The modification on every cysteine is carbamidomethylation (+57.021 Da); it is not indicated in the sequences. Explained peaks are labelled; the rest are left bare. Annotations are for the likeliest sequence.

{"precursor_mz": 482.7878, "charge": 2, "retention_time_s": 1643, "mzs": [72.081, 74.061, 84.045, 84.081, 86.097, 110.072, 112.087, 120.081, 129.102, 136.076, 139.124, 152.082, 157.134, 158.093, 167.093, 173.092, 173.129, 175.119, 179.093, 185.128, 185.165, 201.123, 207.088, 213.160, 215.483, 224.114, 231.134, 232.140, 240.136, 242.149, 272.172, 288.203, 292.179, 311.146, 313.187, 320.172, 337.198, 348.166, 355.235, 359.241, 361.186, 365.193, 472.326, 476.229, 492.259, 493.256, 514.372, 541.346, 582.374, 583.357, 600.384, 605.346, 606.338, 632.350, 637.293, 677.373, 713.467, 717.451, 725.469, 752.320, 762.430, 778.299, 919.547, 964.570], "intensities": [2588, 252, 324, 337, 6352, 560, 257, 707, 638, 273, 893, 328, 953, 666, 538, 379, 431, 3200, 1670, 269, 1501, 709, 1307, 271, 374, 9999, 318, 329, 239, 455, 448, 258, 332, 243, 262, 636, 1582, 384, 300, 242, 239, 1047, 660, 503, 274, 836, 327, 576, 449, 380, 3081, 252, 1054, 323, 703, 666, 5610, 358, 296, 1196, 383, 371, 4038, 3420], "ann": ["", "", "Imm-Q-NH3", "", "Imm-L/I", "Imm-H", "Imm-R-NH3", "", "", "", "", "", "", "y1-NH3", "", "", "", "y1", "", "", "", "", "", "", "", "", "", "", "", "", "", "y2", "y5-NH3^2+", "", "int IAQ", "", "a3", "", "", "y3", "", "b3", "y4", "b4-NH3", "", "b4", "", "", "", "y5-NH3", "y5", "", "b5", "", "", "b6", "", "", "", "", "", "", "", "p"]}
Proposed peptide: [+43.0058]-HIAQLAIR
Probability correct: 40%
Lower-ranked matches: something else (60%)
Observed mass: 963.561 Da

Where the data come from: This one is from Mus musculus. Digestion of the proteins employed trypsin. The mass spectrometer was Q Exactive HF.